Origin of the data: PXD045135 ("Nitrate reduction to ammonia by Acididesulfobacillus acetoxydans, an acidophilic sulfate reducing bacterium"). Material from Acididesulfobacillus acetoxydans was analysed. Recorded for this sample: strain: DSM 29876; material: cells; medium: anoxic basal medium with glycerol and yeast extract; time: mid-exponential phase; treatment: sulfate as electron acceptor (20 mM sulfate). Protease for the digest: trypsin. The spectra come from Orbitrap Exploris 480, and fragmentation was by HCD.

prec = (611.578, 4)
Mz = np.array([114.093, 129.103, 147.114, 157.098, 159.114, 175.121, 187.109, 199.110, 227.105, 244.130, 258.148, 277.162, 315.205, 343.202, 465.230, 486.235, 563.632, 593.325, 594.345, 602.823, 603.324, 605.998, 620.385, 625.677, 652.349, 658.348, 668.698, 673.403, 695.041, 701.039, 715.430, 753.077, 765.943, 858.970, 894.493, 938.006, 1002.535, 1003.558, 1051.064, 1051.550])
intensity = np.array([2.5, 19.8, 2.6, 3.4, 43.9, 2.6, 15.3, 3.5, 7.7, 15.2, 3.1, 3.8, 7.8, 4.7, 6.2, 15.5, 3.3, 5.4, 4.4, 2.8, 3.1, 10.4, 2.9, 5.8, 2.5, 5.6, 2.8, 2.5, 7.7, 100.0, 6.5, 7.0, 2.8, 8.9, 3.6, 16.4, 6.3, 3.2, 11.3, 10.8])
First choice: SVGVPESAGEKESLTEKGGLRGQK
Conf.: highly likely, 90%
Molecular formula: C102H175N31O38; Matched intensity: 76%; Bonds covered: 10 of 23; From protein: Tryptophan synthase beta chain (trpB, A0A8S0VXM0); Protein's organism: Acididesulfobacillus acetoxydans; Residues the ladder does not order: S1-V2, G9-E10, K11-K17, G18-Q23
Identified fragments: y1 147.114, y7 715.430, y14++ 765.943, y16++ 858.970, y17++ 894.493, y18++ 938.006, y18+++ 625.677, y19++ 1002.535, y19+++ 668.698, y20++ 1051.064, y20+++ 701.039, y22+++ 753.077, b2 187.109, b3 244.130, b4 343.202, y1-H2O 129.103, y2-NH3 258.148, a2 159.114, a4 315.205, VG internal 157.098, PE-CO internal 199.110, PE internal 227.105